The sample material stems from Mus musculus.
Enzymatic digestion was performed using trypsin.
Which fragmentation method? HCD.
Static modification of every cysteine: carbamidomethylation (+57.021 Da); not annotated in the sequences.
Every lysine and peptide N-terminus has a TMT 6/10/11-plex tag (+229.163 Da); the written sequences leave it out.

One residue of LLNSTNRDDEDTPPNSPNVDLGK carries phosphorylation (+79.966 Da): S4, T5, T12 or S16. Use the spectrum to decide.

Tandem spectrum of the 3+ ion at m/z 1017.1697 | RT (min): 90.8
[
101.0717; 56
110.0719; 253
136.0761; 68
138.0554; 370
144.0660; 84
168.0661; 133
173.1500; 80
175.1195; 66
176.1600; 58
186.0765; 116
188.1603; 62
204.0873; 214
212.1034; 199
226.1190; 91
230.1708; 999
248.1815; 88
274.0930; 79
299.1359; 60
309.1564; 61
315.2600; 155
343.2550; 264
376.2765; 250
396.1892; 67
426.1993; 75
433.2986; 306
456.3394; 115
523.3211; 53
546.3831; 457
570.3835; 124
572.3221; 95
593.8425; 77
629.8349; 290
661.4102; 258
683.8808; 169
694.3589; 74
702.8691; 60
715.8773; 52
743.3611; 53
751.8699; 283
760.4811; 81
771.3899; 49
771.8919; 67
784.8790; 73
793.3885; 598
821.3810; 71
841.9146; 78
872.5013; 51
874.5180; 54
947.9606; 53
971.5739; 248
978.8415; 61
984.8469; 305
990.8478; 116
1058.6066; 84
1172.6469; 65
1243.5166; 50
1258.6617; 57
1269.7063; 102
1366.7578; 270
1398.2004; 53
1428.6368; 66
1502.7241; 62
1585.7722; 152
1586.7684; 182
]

T12 accounts for y11++ at 683.8808, y10+ at 1269.7063 and y11+ at 1366.7578, which S16 cannot do. For b8++ at 572.3221, b9++ at 629.8349 and b11++ at 751.8699, T12 gives a match and placement on T5 gives none. A fit to b8++ at 572.3221, b9++ at 629.8349 and b11++ at 751.8699 is obtained with T12 and not with S4. The modification is placed on T12, which gives LLNSTNRDDEDT(ph)PPNSPNVDLGK.

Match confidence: firm
Fragment ions:
212.10 int PN
230.17 cleaved tag
299.14 int PNS
309.16 int PPN
315.26 a1+
343.26 b1+
376.28 y1+
396.19 int PPNS
426.20 int PNVD
433.30 y2+
456.34 b2+
546.38 y3+
570.38 b3+
572.32 b8++
629.83 b9++
661.41 y4+
683.88 y11++
694.36 b10++
743.36 b11-NH3++
751.87 b11++
760.48 y5+
793.39 b12-H3PO4++
841.91 b13-H3PO4++
872.50 b6+
874.52 y6+
971.57 y7+
1058.61 y8+
1172.65 y9+
1258.66 b9+
1269.71 y10+
1366.76 y11+
1502.72 b11+
1585.77 b12-H3PO4+
1586.77 b12-H3PO4+ isotope